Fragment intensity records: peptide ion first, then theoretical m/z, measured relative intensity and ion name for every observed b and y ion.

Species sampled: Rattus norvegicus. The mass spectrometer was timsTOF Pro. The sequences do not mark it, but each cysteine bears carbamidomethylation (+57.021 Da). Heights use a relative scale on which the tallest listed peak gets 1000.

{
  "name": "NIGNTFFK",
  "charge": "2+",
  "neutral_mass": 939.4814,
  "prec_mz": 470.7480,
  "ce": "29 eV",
  "mzs": [294.181,399.199,441.250,500.246,542.297,656.340,713.362,794.383,826.446],
  "intensities": [346,279,216,29,340,400,1000,114,178],
  "ion": ["y2","b4","y3","b5","y4","y5","y6","b7","y7"]
}

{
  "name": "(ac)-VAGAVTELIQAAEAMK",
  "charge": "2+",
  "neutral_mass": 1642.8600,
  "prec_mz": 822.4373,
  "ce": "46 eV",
  "mzs": [278.153,341.182,349.190,440.250,478.233,549.270,620.307,670.341,748.366,783.425,861.450,974.534,1095.604,1103.577,1166.642,1204.624,1303.693],
  "intensities": [684,1000,449,775,979,500,969,898,735,969,469,316,428,439,92,398,551],
  "ion": ["y2","b4","y3","b5","y4","y5","y6","b7","y7","b8","y8","y9","b11","y10","b12","y11","y12"]
}

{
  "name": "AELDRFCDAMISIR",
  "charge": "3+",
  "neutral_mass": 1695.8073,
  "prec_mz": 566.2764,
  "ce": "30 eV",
  "mzs": [375.235,488.319,504.216,585.299,619.360,634.816,690.397,692.329,732.367,748.871,805.424,813.392,1007.425,1078.462,1112.523,1209.503],
  "intensities": [288,467,445,227,57,428,205,747,271,1000,375,231,375,314,332,170],
  "ion": ["y3","y4","b8(2+)","b5","y5","y10(2+)","y6","y11(2+)","b6","y12(2+)","y7","y13(2+)","b8","b9","y9","b10"]
}

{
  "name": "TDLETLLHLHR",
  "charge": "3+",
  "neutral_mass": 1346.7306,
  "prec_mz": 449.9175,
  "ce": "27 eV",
  "mzs": [338.206,425.262,445.272,509.793,562.321,566.335,623.849,675.405,788.489,889.537,1018.579],
  "intensities": [735,479,436,573,1000,77,667,504,376,367,188],
  "ion": ["y5(2+)","y3","y7(2+)","y8(2+)","y4","y9(2+)","y10(2+)","y5","y6","y7","y8"]
}

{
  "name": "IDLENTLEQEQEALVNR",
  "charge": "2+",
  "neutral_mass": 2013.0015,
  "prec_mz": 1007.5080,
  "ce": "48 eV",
  "mzs": [289.162,388.230,471.245,501.314,572.352,585.288,686.336,701.394,799.420,829.453,958.495,1056.521,1086.554,1215.596,1626.786],
  "intensities": [805,471,659,724,626,195,325,1000,309,626,89,471,81,463,431],
  "ion": ["y2","y3","b4","y4","y5","b5","b6","y6","b7","y7","y8","b9","y9","y10","b14"]
}

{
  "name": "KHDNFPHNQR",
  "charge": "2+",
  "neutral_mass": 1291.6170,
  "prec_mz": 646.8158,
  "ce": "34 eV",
  "mzs": [303.178,381.188,495.231,651.332,798.401,1027.470,1118.513,1164.529],
  "intensities": [625,1000,489,898,273,591,511,375],
  "ion": ["y2","b3","b4","y5","y6","y8","b9","y9"]
}

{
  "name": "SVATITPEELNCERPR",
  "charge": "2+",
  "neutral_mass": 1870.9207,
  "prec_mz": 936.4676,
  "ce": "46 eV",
  "mzs": [359.193,428.273,573.324,799.420,928.462,1202.558,1299.611,1685.828],
  "intensities": [865,1000,281,528,573,483,584,124],
  "ion": ["b4","y3","b6","b8","b9","y9","y10","y14"]
}

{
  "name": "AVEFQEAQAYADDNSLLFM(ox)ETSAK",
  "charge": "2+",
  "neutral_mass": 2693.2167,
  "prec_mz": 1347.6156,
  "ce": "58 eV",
  "mzs": [300.155,406.230,447.224,535.272,575.282,682.308,704.325,775.362,829.376,903.421,974.458,1137.521,1208.558,1256.619,1486.673,1557.710],
  "intensities": [208,274,500,651,688,812,717,651,94,1000,717,415,236,283,349,85],
  "ion": ["b3","y4","b4","y5","b5","y6","b6","b7","y7","b8","b9","b10","b11","y11","y13","y14"]
}